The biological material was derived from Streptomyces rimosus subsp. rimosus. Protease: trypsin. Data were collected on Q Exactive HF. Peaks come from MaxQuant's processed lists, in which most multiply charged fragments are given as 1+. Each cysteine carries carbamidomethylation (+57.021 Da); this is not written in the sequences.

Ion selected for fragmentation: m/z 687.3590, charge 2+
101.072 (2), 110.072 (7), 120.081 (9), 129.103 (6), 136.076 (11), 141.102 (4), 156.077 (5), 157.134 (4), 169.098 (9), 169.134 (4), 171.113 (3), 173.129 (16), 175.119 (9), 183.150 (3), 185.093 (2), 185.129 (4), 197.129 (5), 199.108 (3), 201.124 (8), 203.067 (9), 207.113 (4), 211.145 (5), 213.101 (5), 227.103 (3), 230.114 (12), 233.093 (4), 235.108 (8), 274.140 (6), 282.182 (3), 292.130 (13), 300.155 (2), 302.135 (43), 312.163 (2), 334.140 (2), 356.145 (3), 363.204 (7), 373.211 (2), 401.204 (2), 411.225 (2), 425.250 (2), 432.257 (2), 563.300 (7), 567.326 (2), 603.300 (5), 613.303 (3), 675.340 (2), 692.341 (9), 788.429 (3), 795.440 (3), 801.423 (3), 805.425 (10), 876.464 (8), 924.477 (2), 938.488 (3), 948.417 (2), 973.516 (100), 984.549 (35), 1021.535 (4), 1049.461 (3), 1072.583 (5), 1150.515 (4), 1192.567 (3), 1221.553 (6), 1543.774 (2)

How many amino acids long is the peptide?
The peptide is 13 residues long.

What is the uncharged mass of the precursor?
The value is 1372.703 Da, the product of (m/z − 1.00728) and 2.

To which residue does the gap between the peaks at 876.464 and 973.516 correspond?
The spacing of 97.052 matches proline (P), whose residue mass is 97.053.

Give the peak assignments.
973.516 is y9; 302.135 is b3; 805.425 is y7; 692.341 is y6; 175.119 is y1; 203.067 is b2; 169.098 is internal PA; 876.464 is y8; 563.300 is y5; 274.140 is a3; 197.129 is internal VP; 1072.583 is y10; 185.129 is internal AI; 157.134 is internal AI-CO; 141.102 is internal PA-CO; 169.134 is internal VP-CO; 282.182 is internal PAI; 613.303 is internal PAIEMA; 171.113 is internal AV; 401.204 is b4; 373.211 is a4; 432.257 is y4; 411.225 is internal DVVP

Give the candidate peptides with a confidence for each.
SDVVPAIEMAVSR
P(correct): 0.99

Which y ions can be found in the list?
y1, y4, y5, y6, y7, y8, y9 and y10.